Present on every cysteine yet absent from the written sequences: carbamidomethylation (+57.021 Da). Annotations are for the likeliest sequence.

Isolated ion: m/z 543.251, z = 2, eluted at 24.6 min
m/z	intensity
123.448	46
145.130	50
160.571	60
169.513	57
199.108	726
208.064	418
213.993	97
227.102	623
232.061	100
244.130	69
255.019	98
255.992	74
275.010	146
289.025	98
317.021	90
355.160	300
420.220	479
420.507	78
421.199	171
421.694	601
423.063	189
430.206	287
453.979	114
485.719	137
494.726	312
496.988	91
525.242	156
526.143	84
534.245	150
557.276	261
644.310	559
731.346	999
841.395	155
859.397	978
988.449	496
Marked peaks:
y7	731.346
y8	859.397
a2	199.108
b2	227.102
y8-NH3(2+)	421.694
y6	644.310
y9	988.449
y4	420.220
y9(2+)	494.726
b3	355.160
y8(2+)	430.206
y5	557.276
y8-H2O(2+)	421.199
y8-H2O	841.395
parent-H2O(2+)	534.245
y9-H2O(2+)	485.719
First choice: PEQSSHGTSR
P(correct): 99%
Other contenders: -
Modifications: none
Share of listed intensity explained: 77%
Organism: Homo sapiens
Observed mass: 1084.487 Da

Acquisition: This one is from Homo sapiens. Fragmentation was done with HCD.